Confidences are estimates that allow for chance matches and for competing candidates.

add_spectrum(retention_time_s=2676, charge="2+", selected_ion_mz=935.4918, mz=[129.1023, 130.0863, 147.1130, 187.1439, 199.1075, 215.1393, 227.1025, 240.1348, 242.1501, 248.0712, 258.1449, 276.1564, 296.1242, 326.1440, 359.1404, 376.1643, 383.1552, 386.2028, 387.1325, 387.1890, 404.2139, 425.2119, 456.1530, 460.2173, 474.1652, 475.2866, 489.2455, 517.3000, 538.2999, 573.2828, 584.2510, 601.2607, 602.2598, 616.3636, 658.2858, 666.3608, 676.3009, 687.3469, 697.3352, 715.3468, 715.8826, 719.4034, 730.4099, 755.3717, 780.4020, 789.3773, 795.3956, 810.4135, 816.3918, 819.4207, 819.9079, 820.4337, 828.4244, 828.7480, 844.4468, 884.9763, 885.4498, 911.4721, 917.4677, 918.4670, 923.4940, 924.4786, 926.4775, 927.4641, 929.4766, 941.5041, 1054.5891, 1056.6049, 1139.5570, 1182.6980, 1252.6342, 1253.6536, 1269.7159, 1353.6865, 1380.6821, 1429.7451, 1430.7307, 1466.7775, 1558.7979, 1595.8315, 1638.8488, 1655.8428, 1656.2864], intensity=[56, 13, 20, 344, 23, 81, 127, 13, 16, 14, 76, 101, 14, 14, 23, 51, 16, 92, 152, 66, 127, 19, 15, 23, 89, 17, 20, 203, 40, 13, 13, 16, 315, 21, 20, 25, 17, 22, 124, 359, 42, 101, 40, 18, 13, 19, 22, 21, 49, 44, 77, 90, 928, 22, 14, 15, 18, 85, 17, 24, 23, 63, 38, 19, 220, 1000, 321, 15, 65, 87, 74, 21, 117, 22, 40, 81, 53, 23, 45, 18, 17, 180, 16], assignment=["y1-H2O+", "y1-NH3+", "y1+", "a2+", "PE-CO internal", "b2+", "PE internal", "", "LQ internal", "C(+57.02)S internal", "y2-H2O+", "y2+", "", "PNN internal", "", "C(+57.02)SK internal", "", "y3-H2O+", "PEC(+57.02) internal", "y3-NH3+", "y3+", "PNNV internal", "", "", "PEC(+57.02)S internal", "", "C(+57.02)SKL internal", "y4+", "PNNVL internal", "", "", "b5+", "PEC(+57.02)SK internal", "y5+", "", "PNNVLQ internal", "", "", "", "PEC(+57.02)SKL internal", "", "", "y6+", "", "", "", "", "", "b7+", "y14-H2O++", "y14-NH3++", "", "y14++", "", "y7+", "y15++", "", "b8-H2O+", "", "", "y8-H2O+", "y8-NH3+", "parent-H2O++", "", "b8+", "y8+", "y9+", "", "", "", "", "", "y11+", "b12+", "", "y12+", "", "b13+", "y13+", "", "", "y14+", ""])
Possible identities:
1. TLPEC(+57.02)SKLPNNVLQEK (99%)
Precursor error: +1.3 ppm
Explained intensity: 83%
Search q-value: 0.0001
Protein: Afamin (AFM, P43652)
Taxon: Homo sapiens

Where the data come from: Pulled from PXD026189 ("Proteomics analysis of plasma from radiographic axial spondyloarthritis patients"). The specimen is from Homo sapiens. Conditions of this sample: material: depleted plasma; treatment: adalimumab; clinical group: axial spondyloarthritis, non-responder. Proteins were digested with trypsin. Source instrument: Q Exactive HF.